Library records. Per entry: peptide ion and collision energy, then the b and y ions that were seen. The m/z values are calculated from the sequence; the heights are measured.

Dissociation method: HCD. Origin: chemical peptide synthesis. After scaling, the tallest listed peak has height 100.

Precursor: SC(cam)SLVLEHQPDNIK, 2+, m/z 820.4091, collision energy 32
```text
147.113|21.0 y1
248.070|36.0 b2
260.197|11.0 y2
335.102|47.0 b3
374.240|18.0 y3
426.222|8.0 y7^2+
448.186|30.0 b4
547.254|18.0 b5
586.320|100.0 y5
596.820|11.0 y10^2+
653.362|6.0 y11^2+
660.339|3.0 b6
690.814|5.0 b12^2+
696.878|14.0 y12^2+
714.378|13.0 y6
789.381|5.0 b7
851.437|41.0 y7
926.440|11.0 b8
980.480|33.0 y8
1054.499|24.0 b9
1093.564|66.0 y9
1192.632|34.0 y10
1266.578|7.0 b11
1305.716|8.0 y11
1380.621|12.0 b12
1392.748|14.0 y12
1493.705|8.0 b13
```

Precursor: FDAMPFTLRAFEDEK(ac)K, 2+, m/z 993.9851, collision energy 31
```text
147.113|16.0 y1
263.103|44.0 b2
317.218|47.0 y2
334.140|100.0 b3
446.261|17.0 y3
761.899|81.0 y12^2+
827.419|14.0 y13^2+
862.937|39.0 y14^2+
1177.621|4.0 y9
1278.669|5.0 y10
1425.737|7.0 y11
1426.682|5.0 b12
1522.790|96.0 y12
1541.709|22.0 b13
1670.752|19.0 b14
```

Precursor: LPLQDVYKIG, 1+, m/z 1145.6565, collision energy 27
```text
211.144|3.0 b2
317.218|7.0 y3
452.287|5.0 b4
480.282|5.0 y4
567.314|24.0 b5
579.350|4.0 y5
666.382|46.0 b6
694.377|7.0 y6
822.436|7.0 y7
829.445|37.0 b7
957.540|65.0 b8
1032.572|7.0 y9
1070.625|100.0 b9
```

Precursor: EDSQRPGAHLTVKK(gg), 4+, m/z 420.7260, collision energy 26
```text
351.729|3.0 y5^2+
355.545|8.0 y9^3+
389.251|10.0 y2
407.579|40.0 y10^3+
420.259|7.0 y6^2+
450.265|33.0 y11^3+
479.276|100.0 y12^3+
484.288|9.0 y8^2+
488.319|13.0 y3
489.723|3.0 b9^2+
517.618|42.0 y13^3+
532.814|80.0 y9^2+
589.367|32.0 y4
646.323|3.0 b12^2+
702.451|16.0 y5
```

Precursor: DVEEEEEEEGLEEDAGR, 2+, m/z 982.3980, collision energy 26
```text
175.119|5.0 y1
215.103|23.0 b2
232.140|23.0 y2
303.178|21.0 y3
344.145|25.0 b3
418.204|29.0 y4
473.188|29.0 b4
547.247|35.0 y5
602.230|29.0 b5
676.290|67.0 y6
731.273|29.0 b6
746.308|3.0 y13^2+
789.374|20.0 y7
810.829|7.0 y14^2+
846.395|100.0 y8
860.316|29.0 b7
875.350|14.0 y15^2+
975.438|66.0 y9
989.358|26.0 b8
1104.480|57.0 y10
1118.401|22.0 b9
1175.422|14.0 b10
1233.523|46.0 y11
1288.506|11.0 b11
1362.566|39.0 y12
1417.549|4.0 b12
1491.608|22.0 y13
1546.592|1.0 b13
1620.651|9.0 y14
```

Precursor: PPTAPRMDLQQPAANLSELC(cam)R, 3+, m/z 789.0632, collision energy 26
```text
433.713|12.5 b8^2+
554.284|25.0 b10^2+
565.785|50.0 y10^2+
618.314|100.0 b11^2+
664.308|25.0 y5
702.359|12.5 b13^2+
737.877|12.5 b14^2+
891.435|25.0 y7
962.472|25.0 y8
1086.038|12.5 y19^2+
1130.562|75.0 y10
1134.565|37.5 y20^2+
1235.620|25.0 b11
```